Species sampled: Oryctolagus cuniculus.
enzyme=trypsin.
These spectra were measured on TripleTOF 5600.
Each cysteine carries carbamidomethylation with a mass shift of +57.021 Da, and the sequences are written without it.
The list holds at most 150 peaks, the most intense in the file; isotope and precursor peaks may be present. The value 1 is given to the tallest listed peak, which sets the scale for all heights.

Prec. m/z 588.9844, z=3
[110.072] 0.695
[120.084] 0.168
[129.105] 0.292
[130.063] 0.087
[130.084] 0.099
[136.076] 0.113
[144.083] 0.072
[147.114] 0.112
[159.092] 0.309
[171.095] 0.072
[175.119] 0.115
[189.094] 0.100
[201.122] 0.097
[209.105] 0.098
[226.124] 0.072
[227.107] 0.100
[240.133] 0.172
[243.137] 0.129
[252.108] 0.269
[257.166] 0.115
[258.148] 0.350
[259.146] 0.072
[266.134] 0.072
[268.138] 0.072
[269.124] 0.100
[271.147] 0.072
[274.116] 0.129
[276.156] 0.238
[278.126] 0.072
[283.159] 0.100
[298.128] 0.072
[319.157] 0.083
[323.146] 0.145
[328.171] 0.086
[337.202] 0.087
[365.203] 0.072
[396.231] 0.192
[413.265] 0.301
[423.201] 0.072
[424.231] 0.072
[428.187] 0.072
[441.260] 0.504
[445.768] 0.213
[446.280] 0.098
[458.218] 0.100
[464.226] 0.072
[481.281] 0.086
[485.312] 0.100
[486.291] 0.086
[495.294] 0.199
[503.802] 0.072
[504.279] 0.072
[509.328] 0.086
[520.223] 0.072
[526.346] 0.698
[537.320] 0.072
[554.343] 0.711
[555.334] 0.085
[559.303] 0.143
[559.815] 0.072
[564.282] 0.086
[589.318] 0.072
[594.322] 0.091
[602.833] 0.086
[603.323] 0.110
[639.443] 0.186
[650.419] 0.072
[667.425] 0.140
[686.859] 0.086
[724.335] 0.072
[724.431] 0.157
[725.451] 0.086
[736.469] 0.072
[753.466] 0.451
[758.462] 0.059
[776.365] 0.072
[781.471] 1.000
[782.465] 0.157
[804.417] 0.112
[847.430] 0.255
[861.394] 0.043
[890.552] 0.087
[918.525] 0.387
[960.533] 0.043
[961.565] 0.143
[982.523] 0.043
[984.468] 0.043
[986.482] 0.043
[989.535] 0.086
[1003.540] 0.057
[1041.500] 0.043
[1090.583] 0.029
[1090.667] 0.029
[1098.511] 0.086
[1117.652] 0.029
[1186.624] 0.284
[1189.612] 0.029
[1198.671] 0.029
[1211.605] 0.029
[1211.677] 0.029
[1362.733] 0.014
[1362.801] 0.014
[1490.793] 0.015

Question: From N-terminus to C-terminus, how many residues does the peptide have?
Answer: It contains 17 residues.

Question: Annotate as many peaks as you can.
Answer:
* 110.072 = H immonium
* 130.084 = y1-17
* 147.114 = y1
* 159.092 = W immonium
* 209.105 = HA internal
* 252.108 = GGH internal
* 258.148 = y2-18
* 271.147 = b3
* 276.156 = y2
* 323.146 = GGHA internal
* 328.171 = b4
* 413.265 = a5
* 424.231 = b5-17
* 441.260 = b5
* 495.294 = b11(2+)
* 526.346 = a6
* 537.320 = b6-17
* 554.343 = b6
* 594.322 = b13-17(2+)
* 602.833 = b13(2+)
* 667.425 = b7
* 686.859 = b14-18(2+)
* 781.471 = b9
* 847.430 = y7
* 918.525 = b10
* 1041.500 = y9
* 1098.511 = y10
* 1186.624 = b13-18
* 1211.605 = y11

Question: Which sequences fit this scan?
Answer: RGGGLLIGGHAQSWVEK (good)